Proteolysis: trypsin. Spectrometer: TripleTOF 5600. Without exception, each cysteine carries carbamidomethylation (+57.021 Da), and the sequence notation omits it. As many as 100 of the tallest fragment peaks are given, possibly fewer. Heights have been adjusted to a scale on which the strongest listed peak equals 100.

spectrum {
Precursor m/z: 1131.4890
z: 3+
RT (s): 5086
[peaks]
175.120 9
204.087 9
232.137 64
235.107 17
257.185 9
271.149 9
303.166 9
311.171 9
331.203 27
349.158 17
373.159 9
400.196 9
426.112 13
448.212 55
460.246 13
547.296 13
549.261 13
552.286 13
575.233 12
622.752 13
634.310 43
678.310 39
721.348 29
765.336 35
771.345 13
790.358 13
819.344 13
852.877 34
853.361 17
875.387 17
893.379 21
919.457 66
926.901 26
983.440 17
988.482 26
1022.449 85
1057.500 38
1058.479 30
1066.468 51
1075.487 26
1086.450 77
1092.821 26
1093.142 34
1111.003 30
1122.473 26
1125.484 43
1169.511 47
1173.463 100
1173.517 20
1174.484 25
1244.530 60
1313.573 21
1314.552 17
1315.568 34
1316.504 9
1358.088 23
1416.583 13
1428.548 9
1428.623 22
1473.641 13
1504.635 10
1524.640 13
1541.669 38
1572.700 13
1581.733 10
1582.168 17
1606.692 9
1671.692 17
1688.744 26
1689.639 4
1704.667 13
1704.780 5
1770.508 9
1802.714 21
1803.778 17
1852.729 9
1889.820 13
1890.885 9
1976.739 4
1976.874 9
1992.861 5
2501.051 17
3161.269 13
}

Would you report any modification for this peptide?
Yes, list phosphorylation on S23.

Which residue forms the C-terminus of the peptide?
Arginine, symbol R.

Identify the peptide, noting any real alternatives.
YANVTESQEFGSDLFNSSTAASS[+79.9663]PTSSSEVGR (99%)

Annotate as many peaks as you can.
- 175.12: y1
- 232.14: y2
- 235.11: b2
- 331.20: y3
- 448.21: b4
- 460.25: y4
- 549.26: b5
- 622.75: y12^2
- 634.31: y6
- 678.31: b6
- 721.35: y7
- 765.34: b7
- 875.39: b8-H2O
- 919.46: y9
- 988.48: y10-H3PO4
- 1022.45: b9
- 1075.49: y11-H3PO4
- 1086.45: y10
- 1125.48: prec-H2O^3
- 1169.51: b10
- 1173.46: y11
- 1244.53: y12
- 1313.57: b12
- 1314.55: y25^2
- 1315.57: y13
- 1358.09: y26^2
- 1416.58: y14
- 1473.64: y29-H3PO4^2
- 1524.64: b14-NH3
- 1541.67: b14
- 1606.69: y31-NH3^2
- 1671.69: b15-NH3
- 1688.74: b15
- 1889.82: b17
- 1976.87: b18
- 3161.27: b30

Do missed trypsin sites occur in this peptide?
No site was missed.